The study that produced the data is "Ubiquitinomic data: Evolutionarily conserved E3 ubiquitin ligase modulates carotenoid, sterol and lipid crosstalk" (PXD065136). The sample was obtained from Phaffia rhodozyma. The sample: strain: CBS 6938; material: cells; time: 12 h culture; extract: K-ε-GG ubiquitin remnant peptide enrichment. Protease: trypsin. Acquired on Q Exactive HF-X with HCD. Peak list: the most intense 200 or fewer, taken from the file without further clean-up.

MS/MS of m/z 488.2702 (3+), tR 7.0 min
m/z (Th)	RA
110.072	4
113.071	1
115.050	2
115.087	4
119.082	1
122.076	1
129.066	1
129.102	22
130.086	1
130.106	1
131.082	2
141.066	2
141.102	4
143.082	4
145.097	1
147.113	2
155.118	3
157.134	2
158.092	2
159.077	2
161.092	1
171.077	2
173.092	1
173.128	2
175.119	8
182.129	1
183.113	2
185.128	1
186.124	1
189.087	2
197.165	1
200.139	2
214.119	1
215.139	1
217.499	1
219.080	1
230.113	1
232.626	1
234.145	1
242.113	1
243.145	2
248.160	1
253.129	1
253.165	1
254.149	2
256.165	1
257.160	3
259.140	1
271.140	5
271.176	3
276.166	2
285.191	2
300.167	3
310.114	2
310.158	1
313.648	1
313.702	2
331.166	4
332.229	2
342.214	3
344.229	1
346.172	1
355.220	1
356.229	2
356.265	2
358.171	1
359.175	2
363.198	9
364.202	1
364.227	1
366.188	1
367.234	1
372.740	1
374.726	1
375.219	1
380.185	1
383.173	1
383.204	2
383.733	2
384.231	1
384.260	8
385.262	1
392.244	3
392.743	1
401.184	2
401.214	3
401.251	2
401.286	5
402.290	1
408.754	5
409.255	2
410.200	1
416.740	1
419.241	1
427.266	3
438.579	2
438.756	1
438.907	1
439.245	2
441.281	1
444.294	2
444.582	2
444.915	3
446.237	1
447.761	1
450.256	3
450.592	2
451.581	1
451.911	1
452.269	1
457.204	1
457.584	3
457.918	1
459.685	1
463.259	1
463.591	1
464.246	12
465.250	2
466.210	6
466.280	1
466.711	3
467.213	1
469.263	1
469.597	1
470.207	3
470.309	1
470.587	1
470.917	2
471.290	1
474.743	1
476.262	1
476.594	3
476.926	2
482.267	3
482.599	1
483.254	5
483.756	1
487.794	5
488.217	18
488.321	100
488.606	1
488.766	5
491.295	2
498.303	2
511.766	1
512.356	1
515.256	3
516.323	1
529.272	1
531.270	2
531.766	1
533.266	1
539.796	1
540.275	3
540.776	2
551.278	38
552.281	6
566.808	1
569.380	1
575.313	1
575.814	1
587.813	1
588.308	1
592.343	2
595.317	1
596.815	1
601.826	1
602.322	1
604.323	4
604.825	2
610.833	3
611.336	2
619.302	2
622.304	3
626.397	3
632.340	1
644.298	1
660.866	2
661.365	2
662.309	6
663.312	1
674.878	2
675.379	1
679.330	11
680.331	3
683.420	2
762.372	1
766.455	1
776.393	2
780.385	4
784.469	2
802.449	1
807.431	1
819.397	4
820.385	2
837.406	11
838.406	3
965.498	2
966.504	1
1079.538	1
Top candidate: KAALK(+114.04)GTQSTSTR
Confidence: 99%
Intensity explained: 40%
Cleavages seen: 11 of 12
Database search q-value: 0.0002
Source protein: 60s ribosomal protein l25 (A0A0F7SFU4)
Location: 25-37
Protein's organism: Phaffia rhodozyma
Order taken from the database: K1-A2
Fragment annotation: 175.119 y1, 276.166 y2, 363.198 y3, 464.246 y4, 232.626 y4++, 551.278 y5, 679.330 y6, 780.385 y7, 837.406 y8, 1079.538 y9, 540.275 y9++, 596.815 y10++, 632.340 y11++, 200.139 b2, 271.176 b3, 384.260 b4, 626.397 b5, 313.702 b5++, 683.420 b6, 342.214 b6++, 784.469 b7, 158.092 y1-NH3, 259.140 y2-NH3, 346.172 y3-NH3, 446.237 y4-H2O, 533.266 y5-H2O, 662.309 y6-NH3, 331.166 y6-H2O++, 762.372 y7-H2O, 819.397 y8-H2O, 820.385 y8-NH3, 410.200 y8-H2O++, 531.270 y9-H2O++, 587.813 y10-H2O++, 182.129 b2-H2O, 183.113 b2-NH3, 253.165 b3-H2O, 254.149 b3-NH3, 367.234 b4-NH3, 766.455 b7-H2O, 383.733 b7-H2O++, 447.761 b8-H2O++, 356.265 a4, 482.267 prec-H2O+++, 115.087 int AA-CO, 131.082 int GT-CO, 141.066 int GT-H2O, 143.082 int AA, 157.134 int AL-CO, 159.077 int GT, 161.092 int ST-CO, 171.077 int ST-H2O, 185.128 int AL, 189.087 int ST, 230.113 int TQ, 256.165 int AAL, 300.167 int K(+114.04)G, 356.229 int LK(+114.04), 383.204 int K(+114.04)GT-H2O, 401.214 int K(+114.04)GT, 427.266 int ALK(+114.04), 498.303 int AALK(+114.04), 529.272 int K(+114.04)GTQ, 364.202 y3 isotope, 384.231 b7-H2O++ isotope, 385.262 b4 isotope, 465.250 y4 isotope, 482.599 prec-H2O+++ isotope, 540.776 y9++ isotope, 552.281 y5 isotope, 663.312 y6-NH3 isotope, 680.331 y6 isotope, 838.406 y8 isotope